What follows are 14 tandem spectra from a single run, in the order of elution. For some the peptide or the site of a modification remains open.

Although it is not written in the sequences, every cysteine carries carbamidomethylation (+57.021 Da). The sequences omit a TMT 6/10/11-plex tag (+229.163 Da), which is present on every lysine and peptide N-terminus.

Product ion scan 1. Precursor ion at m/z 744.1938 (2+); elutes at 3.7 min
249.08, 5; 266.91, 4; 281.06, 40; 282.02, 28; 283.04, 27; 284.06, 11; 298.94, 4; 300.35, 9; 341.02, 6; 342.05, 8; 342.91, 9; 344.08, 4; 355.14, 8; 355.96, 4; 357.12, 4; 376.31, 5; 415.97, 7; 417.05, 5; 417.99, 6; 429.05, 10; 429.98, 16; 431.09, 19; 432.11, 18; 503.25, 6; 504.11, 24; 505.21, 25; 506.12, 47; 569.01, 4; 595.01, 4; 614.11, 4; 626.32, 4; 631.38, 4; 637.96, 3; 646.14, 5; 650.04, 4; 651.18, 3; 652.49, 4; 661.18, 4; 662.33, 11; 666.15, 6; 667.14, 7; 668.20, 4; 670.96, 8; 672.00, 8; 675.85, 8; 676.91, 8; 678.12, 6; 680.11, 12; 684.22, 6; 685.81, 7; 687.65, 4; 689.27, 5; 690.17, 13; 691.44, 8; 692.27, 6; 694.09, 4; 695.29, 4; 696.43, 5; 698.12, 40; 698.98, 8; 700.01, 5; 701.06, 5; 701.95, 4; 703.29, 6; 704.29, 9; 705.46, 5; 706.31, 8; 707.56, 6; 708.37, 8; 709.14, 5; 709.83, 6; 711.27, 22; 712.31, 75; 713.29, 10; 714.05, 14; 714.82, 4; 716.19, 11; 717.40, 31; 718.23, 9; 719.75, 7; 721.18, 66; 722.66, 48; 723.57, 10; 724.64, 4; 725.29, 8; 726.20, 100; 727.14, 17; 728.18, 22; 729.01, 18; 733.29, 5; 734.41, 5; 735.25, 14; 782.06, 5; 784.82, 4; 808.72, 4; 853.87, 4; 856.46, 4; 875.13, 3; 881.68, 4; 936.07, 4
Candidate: unidentified
Observed mass: 1486.373 Da

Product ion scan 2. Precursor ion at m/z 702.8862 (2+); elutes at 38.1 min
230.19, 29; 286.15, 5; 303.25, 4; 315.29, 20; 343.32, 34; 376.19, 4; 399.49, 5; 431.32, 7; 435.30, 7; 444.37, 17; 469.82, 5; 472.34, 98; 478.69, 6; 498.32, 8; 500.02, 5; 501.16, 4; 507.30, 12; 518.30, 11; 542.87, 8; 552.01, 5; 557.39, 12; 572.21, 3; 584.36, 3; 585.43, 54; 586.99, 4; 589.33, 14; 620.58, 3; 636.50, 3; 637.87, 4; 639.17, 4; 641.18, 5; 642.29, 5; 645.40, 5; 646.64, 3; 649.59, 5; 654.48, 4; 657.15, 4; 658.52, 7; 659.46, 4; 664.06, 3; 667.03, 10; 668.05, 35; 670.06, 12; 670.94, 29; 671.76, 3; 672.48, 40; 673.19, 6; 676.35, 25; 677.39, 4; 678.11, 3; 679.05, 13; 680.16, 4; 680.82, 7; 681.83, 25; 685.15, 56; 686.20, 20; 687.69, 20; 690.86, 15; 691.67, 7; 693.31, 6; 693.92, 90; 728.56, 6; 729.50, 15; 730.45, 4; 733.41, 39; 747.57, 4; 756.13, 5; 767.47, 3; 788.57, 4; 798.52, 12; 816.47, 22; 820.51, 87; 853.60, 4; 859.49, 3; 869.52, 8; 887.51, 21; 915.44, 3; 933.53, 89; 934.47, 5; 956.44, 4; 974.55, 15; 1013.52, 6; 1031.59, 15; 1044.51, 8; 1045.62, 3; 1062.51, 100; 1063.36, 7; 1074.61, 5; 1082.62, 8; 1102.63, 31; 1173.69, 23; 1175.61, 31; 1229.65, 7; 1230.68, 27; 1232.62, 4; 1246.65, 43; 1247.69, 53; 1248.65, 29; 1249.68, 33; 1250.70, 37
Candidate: LELSGSASGAAGR - very high
Molecular formula: C55[13C]4H102N17[15N]O21; Monoisotopic mass: 1403.7571 Da; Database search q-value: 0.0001; Observed mass: 1403.758 Da
Ions assigned: 1062.51: y12, 472.34: b2, 693.92: parent-H2O^2+, 933.53: y11, 820.51: y10, 585.43: b3, 672.48: b4, 733.41: y9, 343.32: b1, 1102.63: b10, 1230.68: b12, 676.35: y8, 1173.69: b11, 816.47: b6, 887.51: b7, 315.29: a1, 444.37: a2, 974.55: b8, 729.50: b5, 1031.59: b9, 589.33: y7, 557.39: a3, 798.52: b6-H2O, 518.30: y6, 1044.51: y12-H2O, 869.52: b7-H2O, 431.32: y5, 1063.36: y12 isotope, 1013.52: b9-H2O, 1074.61: a10, 934.47: y11 isotope, 303.25: y3, 677.39: y8 isotope, 654.48: b4-H2O, 730.45: b5 isotope, 915.44: y11-H2O

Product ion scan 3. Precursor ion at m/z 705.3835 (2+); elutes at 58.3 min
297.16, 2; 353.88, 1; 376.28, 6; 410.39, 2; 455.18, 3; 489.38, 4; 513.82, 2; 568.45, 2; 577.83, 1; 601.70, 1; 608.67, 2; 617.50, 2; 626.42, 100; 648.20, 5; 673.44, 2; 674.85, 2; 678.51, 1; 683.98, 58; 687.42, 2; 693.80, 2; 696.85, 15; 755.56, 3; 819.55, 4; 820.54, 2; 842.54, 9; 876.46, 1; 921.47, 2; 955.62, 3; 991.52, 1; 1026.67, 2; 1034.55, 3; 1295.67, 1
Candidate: no reliable match
Observed mass: 1408.752 Da

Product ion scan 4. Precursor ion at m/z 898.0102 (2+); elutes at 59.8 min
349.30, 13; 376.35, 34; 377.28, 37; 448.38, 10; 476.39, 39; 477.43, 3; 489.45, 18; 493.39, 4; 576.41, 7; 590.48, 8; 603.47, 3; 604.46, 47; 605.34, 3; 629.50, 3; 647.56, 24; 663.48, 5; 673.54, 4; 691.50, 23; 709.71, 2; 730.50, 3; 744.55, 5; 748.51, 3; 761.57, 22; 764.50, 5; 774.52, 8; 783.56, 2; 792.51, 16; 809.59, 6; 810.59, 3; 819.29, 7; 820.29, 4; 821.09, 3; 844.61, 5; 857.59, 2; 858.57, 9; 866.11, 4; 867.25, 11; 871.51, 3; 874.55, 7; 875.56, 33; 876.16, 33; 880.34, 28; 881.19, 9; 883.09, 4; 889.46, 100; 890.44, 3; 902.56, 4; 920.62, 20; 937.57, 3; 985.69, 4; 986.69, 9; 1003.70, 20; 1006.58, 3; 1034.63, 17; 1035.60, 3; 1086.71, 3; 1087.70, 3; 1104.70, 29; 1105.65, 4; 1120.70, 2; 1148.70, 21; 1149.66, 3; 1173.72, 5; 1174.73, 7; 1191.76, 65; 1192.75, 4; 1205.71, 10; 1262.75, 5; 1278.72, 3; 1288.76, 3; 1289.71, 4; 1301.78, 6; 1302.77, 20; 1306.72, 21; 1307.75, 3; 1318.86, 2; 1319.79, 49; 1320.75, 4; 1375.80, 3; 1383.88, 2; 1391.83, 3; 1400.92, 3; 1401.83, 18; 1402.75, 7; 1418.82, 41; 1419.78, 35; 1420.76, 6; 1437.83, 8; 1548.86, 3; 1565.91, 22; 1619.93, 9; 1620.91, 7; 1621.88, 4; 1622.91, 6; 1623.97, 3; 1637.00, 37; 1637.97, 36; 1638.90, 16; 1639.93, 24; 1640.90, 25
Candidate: FVQSTQNNGTLK - very high
Molecular formula: C73[13C]8H133N19[15N]2O24; Monoisotopic mass: 1794.0041 Da; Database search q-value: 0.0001; Observed mass: 1794.006 Da
Ions assigned: 889.46: parent-H2O^2+, 1191.76: y9, 1319.79: y10, 604.46: b3, 1418.82: y11, 476.39: b2, 377.28: b1, 376.35: y1, 875.56: y6, 1104.70: y8, 647.56: y4, 691.50: b4, 761.57: y5, 1148.70: b8, 1306.72: b10, 920.62: b6, 1003.70: y7, 1302.77: y10-NH3, 489.45: y2, 1401.83: b11-H2O or y11-NH3, 1034.63: b7, 792.51: b5, 349.30: a1, 448.38: a2, 1205.71: b9, 986.69: y7-NH3, 858.57: y6-NH3, 774.52: b5-H2O, 590.48: y3, 1174.73: y9-NH3, 576.41: a3, 1301.78: y10-H2O, 764.50: a5, 1173.72: y9-H2O, 663.48: a4, 744.55: y5-NH3, 1320.75: y10 isotope, 673.54: b4-H2O, 985.69: y7-H2O, 1192.75: y9 isotope, 902.56: b6-H2O, 1289.71: b10-NH3, 1105.65: y8 isotope, 1400.92: y11-H2O, 629.50: y4-H2O, 1391.83: a11, 1149.66: b8 isotope, 1278.72: a10, 1087.70: y8-NH3, 1035.60: b7 isotope, 477.43: b2 isotope, 1307.75: b10 isotope, 1086.71: y8-H2O, 1288.76: b10-H2O, 605.34: b3 isotope, 1120.70: a8, 857.59: y6-H2O

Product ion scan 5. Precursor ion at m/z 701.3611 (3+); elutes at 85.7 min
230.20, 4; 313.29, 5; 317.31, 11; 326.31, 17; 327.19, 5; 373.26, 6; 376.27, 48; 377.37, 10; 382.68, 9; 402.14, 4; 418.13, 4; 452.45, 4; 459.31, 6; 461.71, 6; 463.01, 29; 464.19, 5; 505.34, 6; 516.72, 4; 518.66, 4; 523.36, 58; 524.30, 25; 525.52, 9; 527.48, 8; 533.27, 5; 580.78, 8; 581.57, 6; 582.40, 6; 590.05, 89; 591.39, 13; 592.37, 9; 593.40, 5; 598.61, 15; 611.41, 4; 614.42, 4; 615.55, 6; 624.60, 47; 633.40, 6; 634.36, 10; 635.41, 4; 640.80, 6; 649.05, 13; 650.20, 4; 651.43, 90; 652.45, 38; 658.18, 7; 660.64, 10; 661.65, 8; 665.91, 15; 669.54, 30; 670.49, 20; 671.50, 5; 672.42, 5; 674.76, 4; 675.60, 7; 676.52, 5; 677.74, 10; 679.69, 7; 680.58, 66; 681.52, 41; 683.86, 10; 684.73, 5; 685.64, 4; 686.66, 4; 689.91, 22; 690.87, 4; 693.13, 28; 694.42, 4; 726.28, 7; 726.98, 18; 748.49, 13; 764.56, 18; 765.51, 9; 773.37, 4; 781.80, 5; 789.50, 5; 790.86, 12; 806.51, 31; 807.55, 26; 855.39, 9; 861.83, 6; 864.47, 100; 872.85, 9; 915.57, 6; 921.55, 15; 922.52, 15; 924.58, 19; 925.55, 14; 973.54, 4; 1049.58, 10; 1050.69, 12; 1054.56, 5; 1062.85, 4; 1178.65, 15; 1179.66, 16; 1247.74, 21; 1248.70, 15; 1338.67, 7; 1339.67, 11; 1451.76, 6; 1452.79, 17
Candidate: SFQTLDQECIQM[+15.9949]K - very high
Molecular formula: C84[13C]8H150N20[15N]2O29S2; Monoisotopic mass: 2101.0590 Da; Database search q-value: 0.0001; Observed mass: 2101.061 Da
Ions assigned: 651.43: y3, 590.05: b8^2+, 523.36: y2, 376.27: y1, 652.45: y3 isotope, 806.51: b5, 463.01: y5^2+, 524.30: y2 isotope, 924.58: y5, 764.56: y4, 326.31: y3^2+, 921.55: b6, 1178.65: b8, 925.55: y5 isotope, 591.39: y7^2+, 649.05: y8^2+, 790.86: b11^2+, 317.31: b1, 1049.58: b7, 377.37: y1 isotope, 634.36: y3-NH3, 765.51: y4 isotope, 382.68: y4^2+, 527.48: y6^2+, 1338.67: b9, 505.34: y2-H2O, 633.40: y3-H2O, 1451.76: b10, 789.50: b5-NH3, 635.41: y3-NH3 isotope

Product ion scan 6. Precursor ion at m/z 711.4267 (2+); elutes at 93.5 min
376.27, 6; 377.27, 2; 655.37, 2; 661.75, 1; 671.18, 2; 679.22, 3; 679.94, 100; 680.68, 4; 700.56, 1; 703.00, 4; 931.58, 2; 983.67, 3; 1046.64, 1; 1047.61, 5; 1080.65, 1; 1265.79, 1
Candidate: IM[+15.9949]TLNDIK - low or FNDVLEVK - very low
More than one sequence is compatible with the scan.
Observed mass: 1420.839 Da
Ions assigned (top candidate): 376.27: y1, 377.27: y1 isotope, 1046.64: b7

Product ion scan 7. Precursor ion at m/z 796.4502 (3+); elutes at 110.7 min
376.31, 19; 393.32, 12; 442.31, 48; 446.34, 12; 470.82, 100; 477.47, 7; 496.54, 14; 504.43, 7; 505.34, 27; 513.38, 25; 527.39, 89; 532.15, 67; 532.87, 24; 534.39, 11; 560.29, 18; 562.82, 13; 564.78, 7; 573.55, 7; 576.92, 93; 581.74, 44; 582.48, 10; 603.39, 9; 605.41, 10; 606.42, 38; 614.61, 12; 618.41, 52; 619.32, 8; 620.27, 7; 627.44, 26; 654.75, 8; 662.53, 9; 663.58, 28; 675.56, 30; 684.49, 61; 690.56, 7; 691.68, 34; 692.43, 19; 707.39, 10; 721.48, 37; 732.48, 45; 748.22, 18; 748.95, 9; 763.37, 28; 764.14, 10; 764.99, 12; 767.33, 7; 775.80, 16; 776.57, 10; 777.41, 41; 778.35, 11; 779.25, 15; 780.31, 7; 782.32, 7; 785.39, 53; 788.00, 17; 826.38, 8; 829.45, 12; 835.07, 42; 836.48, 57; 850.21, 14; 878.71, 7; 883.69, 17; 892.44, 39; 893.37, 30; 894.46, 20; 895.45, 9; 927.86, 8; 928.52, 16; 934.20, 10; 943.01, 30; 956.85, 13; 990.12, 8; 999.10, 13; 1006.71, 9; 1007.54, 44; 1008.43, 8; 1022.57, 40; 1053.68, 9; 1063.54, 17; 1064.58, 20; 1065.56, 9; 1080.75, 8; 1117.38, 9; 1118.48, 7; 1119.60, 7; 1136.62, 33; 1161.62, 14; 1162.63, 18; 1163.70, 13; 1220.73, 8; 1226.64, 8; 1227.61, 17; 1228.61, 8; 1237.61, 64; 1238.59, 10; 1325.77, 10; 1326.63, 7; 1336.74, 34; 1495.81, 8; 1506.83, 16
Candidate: no peptide assigned
Observed mass: 2386.329 Da

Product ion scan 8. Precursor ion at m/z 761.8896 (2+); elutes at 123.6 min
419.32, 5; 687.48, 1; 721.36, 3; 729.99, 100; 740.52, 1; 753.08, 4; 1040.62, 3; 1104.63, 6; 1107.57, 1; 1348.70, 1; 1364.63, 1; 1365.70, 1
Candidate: WNM[+15.9949]QALDMIR - high
Molecular formula: C63[13C]4H108N17[15N]O18S2; Monoisotopic mass: 1521.7635 Da; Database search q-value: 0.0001; Observed mass: 1521.765 Da
Ions assigned: 1104.63: b7, 419.32: y3, 753.08: parent-H2O^2+, 1348.70: b9, 1107.57: y9

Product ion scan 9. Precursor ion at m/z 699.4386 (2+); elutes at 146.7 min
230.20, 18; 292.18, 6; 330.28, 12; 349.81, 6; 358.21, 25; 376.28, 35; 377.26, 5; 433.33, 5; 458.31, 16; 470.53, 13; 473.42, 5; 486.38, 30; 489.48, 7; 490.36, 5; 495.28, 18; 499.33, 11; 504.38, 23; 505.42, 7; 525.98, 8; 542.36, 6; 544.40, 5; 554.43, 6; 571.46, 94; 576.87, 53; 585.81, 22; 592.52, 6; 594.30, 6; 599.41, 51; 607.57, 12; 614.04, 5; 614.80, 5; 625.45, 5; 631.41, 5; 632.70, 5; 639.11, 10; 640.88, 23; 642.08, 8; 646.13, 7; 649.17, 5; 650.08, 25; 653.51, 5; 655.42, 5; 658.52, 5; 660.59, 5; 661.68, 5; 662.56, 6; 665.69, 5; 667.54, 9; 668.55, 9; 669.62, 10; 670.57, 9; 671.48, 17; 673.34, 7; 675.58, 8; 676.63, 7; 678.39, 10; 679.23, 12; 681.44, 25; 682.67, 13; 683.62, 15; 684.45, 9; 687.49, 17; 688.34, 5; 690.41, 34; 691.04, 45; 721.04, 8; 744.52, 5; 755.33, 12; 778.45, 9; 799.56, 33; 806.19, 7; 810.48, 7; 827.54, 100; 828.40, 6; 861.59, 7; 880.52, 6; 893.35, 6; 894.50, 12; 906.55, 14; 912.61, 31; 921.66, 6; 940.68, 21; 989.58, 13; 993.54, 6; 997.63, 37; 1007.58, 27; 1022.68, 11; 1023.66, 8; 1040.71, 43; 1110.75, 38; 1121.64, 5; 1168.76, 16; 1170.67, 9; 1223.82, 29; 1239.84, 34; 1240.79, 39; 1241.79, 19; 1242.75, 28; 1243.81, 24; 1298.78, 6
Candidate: QQLVELGLLR - very high
Molecular formula: C60[13C]4H113N16[15N]O17; Monoisotopic mass: 1396.8605 Da; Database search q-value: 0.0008; Observed mass: 1396.863 Da
Ions assigned: 827.54: b5, 571.46: y5, 599.41: b3, 1040.71: y9, 1110.75: b8, 997.63: b7, 690.41: parent-H2O^2+, 799.56: y7, 912.61: y8, 486.38: b2, 1223.82: b9, 681.44: b4-NH3, 358.21: b1, 940.68: b6, 458.31: a2 or y4, 330.28: a1, 1022.68: y9-H2O, 810.48: b5-NH3, 554.43: y5-NH3, 828.40: b5 isotope

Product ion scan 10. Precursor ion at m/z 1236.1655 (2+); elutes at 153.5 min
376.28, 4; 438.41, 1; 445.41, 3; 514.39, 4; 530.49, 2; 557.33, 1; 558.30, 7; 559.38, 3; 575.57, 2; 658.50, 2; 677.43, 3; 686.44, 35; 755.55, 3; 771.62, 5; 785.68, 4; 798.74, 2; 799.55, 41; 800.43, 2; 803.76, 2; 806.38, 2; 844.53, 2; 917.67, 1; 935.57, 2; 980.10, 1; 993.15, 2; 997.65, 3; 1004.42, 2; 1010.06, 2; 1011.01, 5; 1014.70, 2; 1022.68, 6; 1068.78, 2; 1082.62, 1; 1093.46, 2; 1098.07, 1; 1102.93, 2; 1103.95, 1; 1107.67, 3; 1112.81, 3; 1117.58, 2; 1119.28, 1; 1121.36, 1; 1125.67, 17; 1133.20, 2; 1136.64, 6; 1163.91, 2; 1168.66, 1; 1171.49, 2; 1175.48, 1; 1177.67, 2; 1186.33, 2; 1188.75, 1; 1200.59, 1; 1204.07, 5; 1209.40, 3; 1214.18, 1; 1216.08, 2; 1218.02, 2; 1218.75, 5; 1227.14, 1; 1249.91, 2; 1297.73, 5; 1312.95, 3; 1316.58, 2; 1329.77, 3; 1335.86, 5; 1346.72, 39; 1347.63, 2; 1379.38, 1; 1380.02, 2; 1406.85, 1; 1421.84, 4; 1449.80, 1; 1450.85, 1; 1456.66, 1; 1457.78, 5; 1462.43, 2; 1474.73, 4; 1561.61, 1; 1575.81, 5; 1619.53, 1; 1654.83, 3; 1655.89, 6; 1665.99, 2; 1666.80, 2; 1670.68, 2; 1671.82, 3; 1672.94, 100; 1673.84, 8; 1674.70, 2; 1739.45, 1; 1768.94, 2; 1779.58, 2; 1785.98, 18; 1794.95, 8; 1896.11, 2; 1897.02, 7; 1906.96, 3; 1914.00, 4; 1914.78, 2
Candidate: NTIQLPTQPLNSEEWDK - very high
Molecular formula: C104[13C]8H177N25[15N]2O35; Monoisotopic mass: 2470.3109 Da; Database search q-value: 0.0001; Observed mass: 2470.316 Da
Ions assigned: 1672.94: y12, 799.55: b5, 1346.72: y9, 686.44: b4, 1785.98: y13, 1125.67: b8, 1673.84: y12 isotope, 1794.95: b14, 558.30: b3, 1897.02: y14-NH3, 1136.64: y7, 1655.89: y12-NH3, 1022.68: y6, 1335.86: b10, 1575.81: y11, 771.62: a5, 1457.78: y10-NH3, 1474.73: y10, 1914.00: y14, 1421.84: a11, 376.28: y1, 1107.67: b8-H2O, 677.43: y3, 445.41: b2, 559.38: b3 isotope, 997.65: b7, 1654.83: y12-H2O, 1329.77: y9-NH3, 806.38: y4, 935.57: y5, 530.49: a3, 800.43: b5 isotope, 1347.63: y9 isotope

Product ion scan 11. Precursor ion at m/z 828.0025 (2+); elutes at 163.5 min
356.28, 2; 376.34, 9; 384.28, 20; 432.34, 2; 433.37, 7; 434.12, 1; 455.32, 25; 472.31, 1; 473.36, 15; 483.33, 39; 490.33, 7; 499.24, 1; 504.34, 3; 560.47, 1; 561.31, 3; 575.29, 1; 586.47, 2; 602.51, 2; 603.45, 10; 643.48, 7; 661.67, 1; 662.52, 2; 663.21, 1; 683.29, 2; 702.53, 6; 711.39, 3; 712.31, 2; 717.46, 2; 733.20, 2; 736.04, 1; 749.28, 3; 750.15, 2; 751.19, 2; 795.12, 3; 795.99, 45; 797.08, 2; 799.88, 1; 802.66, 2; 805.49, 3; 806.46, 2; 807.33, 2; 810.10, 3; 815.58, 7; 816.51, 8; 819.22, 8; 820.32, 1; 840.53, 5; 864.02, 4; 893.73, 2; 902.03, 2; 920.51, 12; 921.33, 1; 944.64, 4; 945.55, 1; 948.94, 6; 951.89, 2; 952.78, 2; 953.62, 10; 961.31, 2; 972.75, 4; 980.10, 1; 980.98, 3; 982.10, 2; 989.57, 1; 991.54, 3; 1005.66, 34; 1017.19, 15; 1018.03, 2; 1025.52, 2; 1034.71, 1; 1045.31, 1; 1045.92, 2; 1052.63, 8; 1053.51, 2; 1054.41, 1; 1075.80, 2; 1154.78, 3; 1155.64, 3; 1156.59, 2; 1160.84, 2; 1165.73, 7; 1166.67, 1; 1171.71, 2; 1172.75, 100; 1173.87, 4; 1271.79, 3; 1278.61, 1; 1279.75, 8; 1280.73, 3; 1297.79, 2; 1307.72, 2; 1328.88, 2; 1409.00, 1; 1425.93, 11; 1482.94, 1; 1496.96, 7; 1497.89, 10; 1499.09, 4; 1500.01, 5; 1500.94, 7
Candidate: PGVPMEIVLNK - high
Molecular formula: C70[13C]8H133N15[15N]2O19S; Monoisotopic mass: 1653.9893 Da; Observed mass: 1653.990 Da
Ions assigned: 1172.75: y8, 483.33: b3, 455.32: a3, 384.28: b2, 603.45: y3, 953.62: b7, 376.34: y1, 1279.75: b10, 819.22: parent-H2O^2+, 1052.63: b8, 490.33: y2, 815.58: y5, 1165.73: b9, 702.53: y4, 840.53: b6, 1173.87: y8 isotope, 944.64: y6, 1155.64: y8-NH3, 711.39: b5, 1154.78: y8-H2O, 1280.73: b10 isotope, 1271.79: y9, 1075.80: y7, 712.31: b5 isotope, 1053.51: b8 isotope, 1156.59: y8-NH3 isotope, 1166.67: b9 isotope, 945.55: y6 isotope

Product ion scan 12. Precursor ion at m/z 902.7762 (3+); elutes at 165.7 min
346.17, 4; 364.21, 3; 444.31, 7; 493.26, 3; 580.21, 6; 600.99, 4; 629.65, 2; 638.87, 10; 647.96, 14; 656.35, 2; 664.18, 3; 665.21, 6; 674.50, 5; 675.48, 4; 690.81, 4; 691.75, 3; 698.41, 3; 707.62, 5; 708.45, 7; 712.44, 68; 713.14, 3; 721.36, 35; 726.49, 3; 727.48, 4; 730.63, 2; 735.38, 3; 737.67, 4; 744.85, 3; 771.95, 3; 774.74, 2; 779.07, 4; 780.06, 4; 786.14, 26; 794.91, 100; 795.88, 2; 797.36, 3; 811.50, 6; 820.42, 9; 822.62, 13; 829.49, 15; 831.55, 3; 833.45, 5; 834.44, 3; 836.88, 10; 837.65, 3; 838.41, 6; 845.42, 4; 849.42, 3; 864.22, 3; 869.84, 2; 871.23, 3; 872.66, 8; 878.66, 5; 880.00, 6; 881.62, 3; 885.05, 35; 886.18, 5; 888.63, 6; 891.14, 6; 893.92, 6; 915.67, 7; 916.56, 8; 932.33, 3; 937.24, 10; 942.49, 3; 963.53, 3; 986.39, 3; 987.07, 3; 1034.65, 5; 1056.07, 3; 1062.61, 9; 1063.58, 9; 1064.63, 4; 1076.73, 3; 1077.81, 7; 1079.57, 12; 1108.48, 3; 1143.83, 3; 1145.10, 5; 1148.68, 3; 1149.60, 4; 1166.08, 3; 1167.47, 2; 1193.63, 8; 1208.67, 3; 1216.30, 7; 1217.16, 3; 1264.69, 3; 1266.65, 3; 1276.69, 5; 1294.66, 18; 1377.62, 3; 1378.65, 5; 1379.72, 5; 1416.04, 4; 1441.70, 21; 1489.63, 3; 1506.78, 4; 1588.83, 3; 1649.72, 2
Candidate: not identified
Observed mass: 2705.307 Da

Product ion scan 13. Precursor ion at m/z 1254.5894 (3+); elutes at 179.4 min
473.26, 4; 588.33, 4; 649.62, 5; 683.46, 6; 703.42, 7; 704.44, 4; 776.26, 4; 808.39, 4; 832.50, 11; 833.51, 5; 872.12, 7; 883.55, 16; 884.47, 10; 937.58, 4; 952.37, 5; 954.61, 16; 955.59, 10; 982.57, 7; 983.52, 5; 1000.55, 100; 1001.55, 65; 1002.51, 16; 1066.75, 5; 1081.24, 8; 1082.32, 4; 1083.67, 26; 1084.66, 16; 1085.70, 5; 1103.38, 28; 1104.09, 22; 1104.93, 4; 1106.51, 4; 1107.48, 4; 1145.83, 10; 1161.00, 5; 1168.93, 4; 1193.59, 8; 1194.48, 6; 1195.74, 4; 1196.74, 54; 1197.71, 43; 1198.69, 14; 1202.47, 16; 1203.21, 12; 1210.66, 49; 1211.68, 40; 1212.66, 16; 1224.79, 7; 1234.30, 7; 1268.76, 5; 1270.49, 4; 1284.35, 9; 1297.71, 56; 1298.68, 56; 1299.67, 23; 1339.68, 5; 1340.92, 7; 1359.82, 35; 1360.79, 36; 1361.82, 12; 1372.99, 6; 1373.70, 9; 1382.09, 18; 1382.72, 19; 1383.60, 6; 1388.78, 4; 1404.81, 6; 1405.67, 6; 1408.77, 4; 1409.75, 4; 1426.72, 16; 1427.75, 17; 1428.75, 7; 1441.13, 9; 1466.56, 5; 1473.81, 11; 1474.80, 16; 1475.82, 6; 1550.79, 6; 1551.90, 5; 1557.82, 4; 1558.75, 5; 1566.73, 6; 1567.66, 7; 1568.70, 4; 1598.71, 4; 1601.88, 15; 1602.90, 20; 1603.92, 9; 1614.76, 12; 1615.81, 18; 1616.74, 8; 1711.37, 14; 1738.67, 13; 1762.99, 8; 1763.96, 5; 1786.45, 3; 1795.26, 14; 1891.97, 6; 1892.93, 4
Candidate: IPQDSIAEIYNQCEEQGMESPLPAEDDNAIR - very high
Molecular formula: C155[13C]4H250N41[15N]O59S2; Monoisotopic mass: 3760.7399 Da; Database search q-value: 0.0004; Observed mass: 3760.746 Da
Ions assigned: 1000.55: y9, 1001.55: y9 isotope, 1298.68: y12 isotope, 1297.71: y12, 1196.74: b9, 1210.66: y11, 1197.71: b9 isotope, 1211.68: y11 isotope, 1360.79: b10 isotope, 1359.82: b10, 1103.38: b17^2+, 1083.67: b8, 1382.09: b22^2+, 1427.75: y13 isotope, 1426.72: y13, 1084.66: b8 isotope, 954.61: b7, 1202.47: y21^2+, 883.55: b6, 1601.88: b12, 1614.76: y15, 832.50: y7, 1473.81: b11, 955.59: b7 isotope, 884.47: b6 isotope, 1081.24: y19^2+, 703.42: y6, 982.57: y9-H2O, 872.12: y16^2+, 1404.81: y24^2+, 683.46: b4, 833.51: y7 isotope, 937.58: b7-NH3, 1557.82: y14, 1408.77: y13-H2O, 704.44: y6 isotope, 473.26: y4, 588.33: y5

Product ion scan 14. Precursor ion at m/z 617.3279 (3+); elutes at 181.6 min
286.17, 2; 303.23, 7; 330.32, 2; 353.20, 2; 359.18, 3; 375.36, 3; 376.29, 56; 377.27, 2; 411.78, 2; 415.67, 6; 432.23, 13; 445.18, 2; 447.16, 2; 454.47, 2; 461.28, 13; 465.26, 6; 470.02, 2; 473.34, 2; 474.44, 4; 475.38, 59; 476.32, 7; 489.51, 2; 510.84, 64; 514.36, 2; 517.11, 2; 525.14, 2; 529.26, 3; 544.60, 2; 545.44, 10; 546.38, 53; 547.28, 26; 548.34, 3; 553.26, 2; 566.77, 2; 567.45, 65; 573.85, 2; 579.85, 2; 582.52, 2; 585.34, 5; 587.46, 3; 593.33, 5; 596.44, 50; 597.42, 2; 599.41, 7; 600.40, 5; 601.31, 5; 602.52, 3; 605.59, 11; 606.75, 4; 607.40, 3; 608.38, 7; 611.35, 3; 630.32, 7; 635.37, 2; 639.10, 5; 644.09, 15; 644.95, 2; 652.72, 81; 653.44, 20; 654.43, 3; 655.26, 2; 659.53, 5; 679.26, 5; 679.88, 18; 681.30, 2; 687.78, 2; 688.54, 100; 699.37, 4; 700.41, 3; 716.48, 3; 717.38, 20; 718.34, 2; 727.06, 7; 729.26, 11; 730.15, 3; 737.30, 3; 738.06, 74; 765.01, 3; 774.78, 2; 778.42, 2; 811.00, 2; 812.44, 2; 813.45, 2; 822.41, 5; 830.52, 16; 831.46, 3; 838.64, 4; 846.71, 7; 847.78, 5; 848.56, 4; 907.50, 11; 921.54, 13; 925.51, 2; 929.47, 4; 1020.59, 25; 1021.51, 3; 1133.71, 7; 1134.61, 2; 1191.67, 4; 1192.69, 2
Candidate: GLFCDVVLVADEQR - very high
Molecular formula: C78[13C]4H133N20[15N]O25S; Monoisotopic mass: 1848.9607 Da; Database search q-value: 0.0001; Observed mass: 1848.962 Da
Ions assigned: 652.72: b10^2+ or y11^2+, 567.45: b8^2+, 510.84: b7^2+, 1020.59: b7, 717.38: y6, 830.52: y7, 921.54: b6, 461.28: b6^2+, 432.23: y3, 303.23: y2, 1133.71: b8, 465.26: y8^2+, 822.41: b5, 929.47: y8, 699.37: y6-H2O, 831.46: y7 isotope, 1021.51: b7 isotope, 718.34: y6 isotope, 286.17: y2-NH3, 1134.61: b8 isotope

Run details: The biological source of the sample is Homo sapiens. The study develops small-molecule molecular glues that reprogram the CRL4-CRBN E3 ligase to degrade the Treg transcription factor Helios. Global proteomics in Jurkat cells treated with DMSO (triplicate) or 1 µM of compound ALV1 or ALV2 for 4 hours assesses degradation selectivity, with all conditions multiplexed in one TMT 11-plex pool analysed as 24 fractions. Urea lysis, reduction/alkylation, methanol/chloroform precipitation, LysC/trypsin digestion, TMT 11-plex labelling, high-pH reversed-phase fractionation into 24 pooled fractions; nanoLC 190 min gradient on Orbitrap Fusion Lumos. Sample conditions: run type: fraction series; strain: Jurkat; material: cells; health: T-cell acute lymphoblastic leukemia cell line; time: 4 hours; tmt channels: vehicle (DMSO) x3, ALV1 1 µM, ALV2 1 µM; fraction: 10. Protein cleavage by trypsin. These are CID spectra acquired on Orbitrap Fusion Lumos. The fragment scans are low resolution (about ±0.5 m/z).